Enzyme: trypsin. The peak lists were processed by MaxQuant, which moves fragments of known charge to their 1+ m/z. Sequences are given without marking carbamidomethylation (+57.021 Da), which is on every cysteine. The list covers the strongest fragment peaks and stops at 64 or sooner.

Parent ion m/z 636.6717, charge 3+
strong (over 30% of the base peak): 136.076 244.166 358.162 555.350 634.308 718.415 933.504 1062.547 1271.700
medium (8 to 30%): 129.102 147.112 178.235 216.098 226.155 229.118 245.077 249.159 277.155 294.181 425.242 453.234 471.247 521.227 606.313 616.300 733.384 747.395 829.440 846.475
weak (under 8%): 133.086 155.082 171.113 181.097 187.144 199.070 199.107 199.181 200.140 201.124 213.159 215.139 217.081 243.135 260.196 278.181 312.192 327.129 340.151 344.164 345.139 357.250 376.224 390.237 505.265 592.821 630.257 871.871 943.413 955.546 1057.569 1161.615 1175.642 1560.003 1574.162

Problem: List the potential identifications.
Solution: EDLIYIVESQYPTIPK
Estimated probability: 99%

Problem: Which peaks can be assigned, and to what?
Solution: 147.112 y1, 244.166 y2, 357.250 y3, 555.350 y5, 278.181 y5^2+, 718.415 y6, 933.504 y8, 1161.615 y10, 245.077 b2, 358.162 b3, 471.247 b4, 634.308 b5, 747.395 b6, 1062.547 b9, 129.102 y1-H2O, 226.155 y2-H2O, 829.440 y7-NH3, 340.151 b3-H2O, 453.234 b4-H2O, 616.300 b5-H2O, 217.081 a2, 606.313 a5, 171.113 int(PT-CO), 181.097 int(PT-H2O), 187.144 int(TI-CO), 199.107 int(PT), 201.124 int(DL-CO), 213.159 int(IV), 215.139 int(TI), 216.098 int(SQ), 229.118 int(DL), 249.159 int(IY-CO), 277.155 int(IY), 294.181 int(PTI-H2O), 312.192 int(PTI), 327.129 int(ESQ-H2O), 345.139 int(ESQ), 376.224 int(YIV), 390.237 int(LIY), 505.265 int(DLIY), 136.076 immonium Y